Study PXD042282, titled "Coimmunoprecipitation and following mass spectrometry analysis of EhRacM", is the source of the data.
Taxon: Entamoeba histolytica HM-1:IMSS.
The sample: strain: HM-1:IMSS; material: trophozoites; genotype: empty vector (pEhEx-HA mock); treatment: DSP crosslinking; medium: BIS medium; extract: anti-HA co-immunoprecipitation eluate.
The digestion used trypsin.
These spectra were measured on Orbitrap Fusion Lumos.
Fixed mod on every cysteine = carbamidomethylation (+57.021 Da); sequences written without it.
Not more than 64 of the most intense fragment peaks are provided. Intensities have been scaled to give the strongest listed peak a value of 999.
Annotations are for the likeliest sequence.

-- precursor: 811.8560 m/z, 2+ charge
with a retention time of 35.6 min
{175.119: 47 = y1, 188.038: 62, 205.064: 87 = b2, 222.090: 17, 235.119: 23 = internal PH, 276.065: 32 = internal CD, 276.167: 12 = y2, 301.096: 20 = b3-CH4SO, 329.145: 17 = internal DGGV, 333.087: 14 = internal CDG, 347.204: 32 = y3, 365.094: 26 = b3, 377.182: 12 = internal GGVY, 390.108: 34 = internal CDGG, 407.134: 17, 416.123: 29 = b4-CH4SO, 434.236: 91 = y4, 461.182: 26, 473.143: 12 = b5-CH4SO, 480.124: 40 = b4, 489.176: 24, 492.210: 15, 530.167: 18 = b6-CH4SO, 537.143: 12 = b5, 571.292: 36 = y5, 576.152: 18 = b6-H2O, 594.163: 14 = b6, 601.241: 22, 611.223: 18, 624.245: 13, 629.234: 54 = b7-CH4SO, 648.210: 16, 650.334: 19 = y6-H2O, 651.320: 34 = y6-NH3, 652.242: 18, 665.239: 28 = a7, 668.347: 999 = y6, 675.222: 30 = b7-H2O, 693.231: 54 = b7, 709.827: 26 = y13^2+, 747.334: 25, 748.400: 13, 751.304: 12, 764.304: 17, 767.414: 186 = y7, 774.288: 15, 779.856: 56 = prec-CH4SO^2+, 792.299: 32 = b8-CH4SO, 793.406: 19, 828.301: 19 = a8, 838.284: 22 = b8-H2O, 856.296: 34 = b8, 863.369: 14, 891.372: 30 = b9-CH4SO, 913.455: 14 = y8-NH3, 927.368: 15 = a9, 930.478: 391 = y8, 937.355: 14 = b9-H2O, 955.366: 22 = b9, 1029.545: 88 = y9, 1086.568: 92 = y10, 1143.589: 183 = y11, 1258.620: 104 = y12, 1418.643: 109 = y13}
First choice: GM(ox)CDGGVYVPHSATR (confidence 0.99)
Error: -0.2 ppm
Explained intensity: 90%
Bonds covered: 13 of 14
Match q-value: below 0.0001
Protein's organism: Entamoeba histolytica
Residues the ladder does not order: G1-M2